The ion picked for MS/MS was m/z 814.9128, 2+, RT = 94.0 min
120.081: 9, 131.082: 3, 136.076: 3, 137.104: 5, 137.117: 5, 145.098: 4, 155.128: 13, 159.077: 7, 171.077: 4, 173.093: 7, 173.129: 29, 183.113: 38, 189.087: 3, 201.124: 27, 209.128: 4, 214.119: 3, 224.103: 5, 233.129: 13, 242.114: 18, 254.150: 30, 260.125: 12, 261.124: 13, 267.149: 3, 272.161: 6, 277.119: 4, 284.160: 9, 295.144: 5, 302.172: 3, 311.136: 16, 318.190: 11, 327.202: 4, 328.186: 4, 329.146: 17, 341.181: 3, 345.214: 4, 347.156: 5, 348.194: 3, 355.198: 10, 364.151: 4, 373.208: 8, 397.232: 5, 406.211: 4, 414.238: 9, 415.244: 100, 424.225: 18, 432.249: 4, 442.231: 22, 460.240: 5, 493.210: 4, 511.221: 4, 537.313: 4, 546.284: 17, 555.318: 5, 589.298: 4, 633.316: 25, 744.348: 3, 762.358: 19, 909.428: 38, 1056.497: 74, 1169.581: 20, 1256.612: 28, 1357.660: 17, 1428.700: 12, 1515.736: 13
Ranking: {"ISATSIFFESMPYK[Label:13C(6)15N(2)]": "99%"}
PTMs: a heavy SILAC label on K14; Formula: C70[13C]6H113N13[15N]2O22S; Monoisotopic mass: 1627.8047 Da; Error: +3.9 ppm
Interpreted peaks: immonium F = 120.08; internal-SA-28 = 131.08; immonium Y = 136.08; y1-18 = 137.12; internal-AT-28 = 145.10; y1 = 155.13; internal-SA = 159.08; internal-TS-18 = 171.08; internal-AT = 173.09; a2 = 173.13; b2-18 = 183.11; internal-TS = 189.09; b2 = 201.12; internal-PY-28 = 233.13; internal-SAT-18 = 242.11; b3-18 = 254.15; internal-SAT = 260.13; internal-PY = 261.12; internal-FF-28 = 267.15; b3 = 272.16; internal-FE = 277.12; internal-TSI-18 = 284.16; internal-FF = 295.14; internal-TSI = 302.17; y2 = 318.19; a4 = 345.21; internal-SATS = 347.16; internal-SIF = 348.19; b4-18 = 355.20; internal-FES = 364.15; b4 = 373.21; y3-18 = 397.23; y3 = 415.24; a5 = 432.25; b5-18 = 442.23; b5 = 460.24; internal-FFES = 511.22; y4 = 546.28; b6-18 = 555.32; y5 = 633.32; y6-18 = 744.35; y6 = 762.36; y7 = 909.43; y8 = 1056.50; y9 = 1169.58; y10 = 1256.61; y11 = 1357.66; y12 = 1428.70; y13 = 1515.74

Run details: The sample material stems from Homo sapiens. Recorded for this sample: strain: SNU-1; material: cells; health: stomach cancer; fraction: fraction 7. Protease used: trypsin. The instrument in this experiment was Q Exactive; ions were fragmented by HCD.